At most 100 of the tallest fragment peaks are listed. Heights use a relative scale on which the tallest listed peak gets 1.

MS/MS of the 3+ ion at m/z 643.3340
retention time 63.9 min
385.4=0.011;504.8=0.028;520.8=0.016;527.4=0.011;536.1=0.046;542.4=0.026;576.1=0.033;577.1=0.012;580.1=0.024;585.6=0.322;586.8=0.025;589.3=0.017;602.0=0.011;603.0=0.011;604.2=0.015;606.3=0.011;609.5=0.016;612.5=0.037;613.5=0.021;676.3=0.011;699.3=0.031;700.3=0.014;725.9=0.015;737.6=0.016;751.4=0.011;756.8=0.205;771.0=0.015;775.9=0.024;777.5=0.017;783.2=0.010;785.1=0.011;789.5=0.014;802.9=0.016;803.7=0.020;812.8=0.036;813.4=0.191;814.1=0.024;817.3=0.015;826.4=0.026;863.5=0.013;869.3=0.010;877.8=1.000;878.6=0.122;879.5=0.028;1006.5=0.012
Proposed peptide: DSSIPKHREIAYNIEVG
Confidence: probable
Modified residues: none
Elemental formula: C84H134N24O28
Share of listed intensity explained: 68%
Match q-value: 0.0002
From protein: Sterol 24-C-methyltransferase erg6 (erg6, O14321)
Residues: 237-253
Precursor neutral mass: 1926.980 Da
Peaks accounted for: {"y(15)^3+": 576.1, "b(15)^3+": 585.6, "b(12)^2+": 699.3, "b(13)^2+": 756.8, "b(14)^2+": 813.4, "b(15)^2+": 877.8}

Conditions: The biological source of the sample is Schizosaccharomyces pombe OY26. The study compares proteases alternative to trypsin (elastase, AspN, GluC, chymotrypsin, proteinase K), alone or in sequential digestion with trypsin, for protein identification and sequence coverage in fission yeast whole cell lysates. The runs deposited here are replicate digests of one lysate with AspN or GluC. Recorded for this sample: strain: oy26; material: whole cell lysate; extract: in-gel digest with AspN. The peptides result from digestion with Asp-N. Instrument: LTQ Orbitrap Elite; fragmentation: CID. MS2 resolution: low (0.5 m/z tolerance).